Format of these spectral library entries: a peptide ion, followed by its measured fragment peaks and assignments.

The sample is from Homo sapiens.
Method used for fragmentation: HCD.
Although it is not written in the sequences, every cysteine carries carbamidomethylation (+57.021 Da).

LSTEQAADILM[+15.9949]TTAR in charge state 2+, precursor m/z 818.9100
{129.102, 21}
{136.076, 28}
{155.082, 21}
{175.119, 12} (y_1+)
{182.093, 13}
{200.103, 34}
{213.086, 39}
{231.097, 35}
{243.134, 13}
{258.108, 12} (internal AAD)
{278.153, 22}
{284.160, 25} (b_3-H2O+)
{296.159, 37}
{313.185, 37}
{329.146, 33} (internal EQA)
{359.158, 11} (internal TEQ)
{448.246, 26} (y_4+)
{488.289, 76}
{531.288, 11} (y_5-CH4SO+)
{595.287, 50} (y_5+)
{644.371, 27} (y_6-CH4SO+)
{708.370, 63} (y_6+)
{757.455, 29} (y_7-CH4SO+)
{765.389, 22}
{809.398, 29}
{821.451, 36} (y_7+)
{872.487, 34} (y_8-CH4SO+)
{880.420, 12}
{936.486, 69} (y_8+)
{943.530, 48}
{994.470, 60}
{1007.519, 100} (y_9+)
{1014.557, 52} (y_10-CH4SO+)
{1078.554, 75} (y_10+)
{1093.529, 29}
{1142.609, 26} (y_11-CH4SO+)
{1194.605, 37}
{1206.626, 43} (y_11+)
{1324.623, 24}
{1436.718, 11} (y_13+)
P(correct): 0.99

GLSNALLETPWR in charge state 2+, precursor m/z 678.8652
{136.075, 8}
{143.117, 20} (a_2+)
{171.112, 11} (b_2+)
{175.118, 7} (y_1+)
{185.128, 5} (internal AL)
{202.082, 11} (internal SN)
{226.117, 5}
{237.122, 9}
{258.143, 5} (b_3+)
{273.118, 16} (internal SNA)
{284.008, 4}
{313.113, 5}
{341.182, 8}
{355.159, 5} (b_4-NH3+)
{374.212, 8}
{386.202, 7} (internal LSNA)
{398.202, 9}
{408.186, 10}
{425.214, 5} (b_5-H2O+)
{426.195, 21} (b_5-NH3+)
{441.223, 6} (y_3-NH3+)
{443.224, 16} (b_5+)
{458.249, 30} (y_3+)
{511.287, 12}
{521.270, 8}
{538.294, 5} (b_6-H2O+)
{539.279, 9} (b_6-NH3+)
{556.307, 7} (b_6+)
{559.297, 46} (y_4+)
{670.335, 8} (y_5-H2O+)
{688.338, 63} (y_5+)
{783.410, 5} (y_6-H2O+)
{801.421, 100} (y_6+)
{912.444, 7}
{914.505, 69} (y_7+)
{985.543, 24} (y_8+)
{1027.485, 5}
{1045.498, 6}
{1099.584, 12} (y_9+)
{1186.613, 12} (y_10+)
P(correct): 0.99

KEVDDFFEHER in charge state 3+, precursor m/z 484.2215
{110.071, 10} (imm(H))
{120.080, 96} (imm(F))
{129.102, 33}
{133.060, 15}
{138.091, 10}
{175.118, 27} (y_1+)
{183.112, 100}
{185.055, 9}
{185.164, 13}
{201.122, 29}
{211.107, 15}
{213.158, 9}
{221.115, 10} (y_3++)
{231.060, 11} (internal DD)
{235.106, 10}
{249.097, 8}
{267.147, 14}
{285.159, 9}
{303.211, 13}
{304.160, 18} (y_2+)
{359.166, 12} (y_5++)
{378.130, 12} (internal DDF)
{423.214, 20} (y_3-H2O+)
{432.252, 9}
{432.701, 12} (y_6++)
{441.160, 8}
{441.217, 47} (y_3+)
{496.749, 31}
{547.729, 10} (y_8++)
{552.245, 13} (y_4-H2O+)
{554.262, 14}
{569.315, 23}
{570.255, 49} (y_4+)
{587.259, 8} (b_5+)
{611.775, 20}
{698.354, 23}
{717.326, 35} (y_5+)
{845.425, 16}
{864.401, 11} (y_6+)
{1094.443, 11} (y_8+)
P(correct): 0.99

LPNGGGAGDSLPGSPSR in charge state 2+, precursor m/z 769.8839
{120.797, 2}
{133.352, 2}
{172.074, 2} (internal NG)
{183.150, 12} (a_2+)
{191.240, 2}
{211.145, 7} (b_2+)
{212.104, 7} (internal PN)
{233.547, 2}
{269.122, 3}
{294.952, 23}
{359.204, 17} (y_3+)
{382.209, 3} (b_4+)
{437.177, 4}
{446.238, 3} (y_4+)
{496.250, 3} (b_6+)
{503.257, 4} (y_5+)
{567.289, 6} (b_7+)
{600.312, 100} (y_6+)
{626.254, 7}
{704.837, 5}
{705.335, 11}
{713.339, 58} (y_16++)
{739.336, 4} (b_9+)
{758.127, 4}
{760.876, 5} (precursor-H2O++)
{761.379, 22}
{761.868, 14}
{800.429, 32} (y_8+)
{915.453, 6} (y_9+)
{922.447, 4}
{940.448, 4}
{972.485, 27} (y_10+)
{1043.529, 4}
{1100.539, 14} (y_12+)
{1157.554, 11} (y_13+)
{1214.576, 26} (y_14+)
{1328.606, 19} (y_15+)
{1329.636, 18}
P(correct): 0.99